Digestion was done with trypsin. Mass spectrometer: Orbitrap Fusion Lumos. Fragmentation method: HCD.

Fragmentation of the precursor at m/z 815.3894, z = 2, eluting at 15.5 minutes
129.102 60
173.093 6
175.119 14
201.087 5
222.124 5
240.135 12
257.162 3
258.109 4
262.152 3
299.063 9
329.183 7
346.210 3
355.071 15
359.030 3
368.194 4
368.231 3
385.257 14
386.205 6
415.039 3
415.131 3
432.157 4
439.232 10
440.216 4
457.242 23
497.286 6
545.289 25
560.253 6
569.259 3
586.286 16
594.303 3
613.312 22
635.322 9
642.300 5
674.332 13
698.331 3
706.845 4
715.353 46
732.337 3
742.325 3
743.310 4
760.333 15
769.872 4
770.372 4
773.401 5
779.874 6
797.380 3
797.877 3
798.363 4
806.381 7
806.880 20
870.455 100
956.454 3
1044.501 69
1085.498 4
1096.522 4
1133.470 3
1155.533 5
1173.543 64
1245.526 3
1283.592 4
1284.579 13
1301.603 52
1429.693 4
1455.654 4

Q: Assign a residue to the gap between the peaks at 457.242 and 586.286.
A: The difference is 129.044, which corresponds to glutamate (E), residue mass 129.043.

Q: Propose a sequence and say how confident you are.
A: {"AEKQEC(+71.04)PVEC(+57.02)PLR": "fairly high"}

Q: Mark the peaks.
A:
- a2, 173.093
- y1, 175.119
- b2, 201.087
- internal KQ, 257.162
- internal QE, 258.109
- b3, 329.183
- internal EKQ-H2O, 368.194
- y3-NH3, 368.231
- y3, 385.257
- internal EKQ, 386.205
- internal QEC(+71.04), 432.157
- b4-H2O, 439.232
- b4-NH3, 440.216
- b4, 457.242
- y4, 545.289
- internal KQEC(+71.04), 560.253
- b5-NH3, 569.259
- b5, 586.286
- y10-H2O++, 642.300
- y5, 674.332
- y11-NH3++, 706.845
- y11++, 715.353
- a6, 732.337
- b6-H2O, 742.325
- b6-NH3, 743.310
- b6, 760.333
- y6, 773.401
- y12++, 779.874
- precursor-H2O++, 806.381
- precursor-NH3++, 806.880
- y7, 870.455
- b8, 956.454
- y8, 1044.501
- b9, 1085.498
- y9-H2O, 1155.533
- y9, 1173.543
- b10, 1245.526
- y10-H2O, 1283.592
- y10-NH3, 1284.579
- y10, 1301.603
- y11, 1429.693
- b12, 1455.654

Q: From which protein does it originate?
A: Histone-lysine N-methyltransferase SETD5 (SETD5, Q9C0A6), residues 712 to 724.